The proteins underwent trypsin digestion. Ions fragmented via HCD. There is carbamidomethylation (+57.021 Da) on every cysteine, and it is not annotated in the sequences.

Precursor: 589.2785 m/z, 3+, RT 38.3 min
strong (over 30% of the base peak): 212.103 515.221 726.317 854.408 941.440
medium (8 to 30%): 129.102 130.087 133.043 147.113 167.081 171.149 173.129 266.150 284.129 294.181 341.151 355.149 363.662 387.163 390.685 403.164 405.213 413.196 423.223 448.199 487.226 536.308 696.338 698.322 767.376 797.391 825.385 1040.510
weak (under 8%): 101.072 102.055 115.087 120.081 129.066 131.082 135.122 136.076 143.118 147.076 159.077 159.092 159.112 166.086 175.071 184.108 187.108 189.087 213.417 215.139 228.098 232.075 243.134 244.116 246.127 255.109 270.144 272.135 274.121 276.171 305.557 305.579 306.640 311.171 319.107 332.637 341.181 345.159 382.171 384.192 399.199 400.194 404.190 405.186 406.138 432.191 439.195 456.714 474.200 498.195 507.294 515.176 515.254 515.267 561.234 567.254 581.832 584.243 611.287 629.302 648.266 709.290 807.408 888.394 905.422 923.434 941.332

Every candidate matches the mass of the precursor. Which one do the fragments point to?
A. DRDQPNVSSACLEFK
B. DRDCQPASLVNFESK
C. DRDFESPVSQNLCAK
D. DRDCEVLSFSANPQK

A
b and y ion matches: 19 for A, 3 for B, 3 for C and 4 for D.

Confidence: very high, 99%
Fragment assignments: imm. Q 101.07, imm. E 102.06, imm. F 120.08, y1-H2O 129.10, y1-NH3 130.09, internal SA-CO 131.08, imm. C(cam) 133.04, internal SS-CO 147.08, y1 147.11, internal SA 159.08, internal VS-CO 159.11, internal SS 175.07, internal PN-CO 184.11, internal VS 187.11, internal PN 212.10, internal LE-CO 215.14, internal AC 232.08, internal LE 243.13, internal CL-CO 246.13, b2-NH3 255.11, b2 272.14, internal CL 274.12, y2-H2O 276.17, y2 294.18, b5^2 306.64, internal PNV 311.17, internal SAC 319.11, internal ACL 345.16, b6-NH3^2 355.15, b6^2 363.66, y6^2 384.19, b3 387.16, internal RDQ 400.19, internal CLE 403.16, b7-H2O^2 404.19, y3-H2O 405.21, internal SSAC 406.14, b7^2 413.20, y3 423.22, internal SACL 432.19, b8-NH3^2 448.20, b8^2 456.71, internal ACLE 474.20, a4 487.23, b4-NH3 498.20, b4 515.22, y4 536.31, y5 696.34, a6 698.32, b6-NH3 709.29, b6 726.32, y6 767.38, a7 797.39, b7 825.39, y7 854.41, y8-H2O 923.43, y8 941.44, y9 1040.51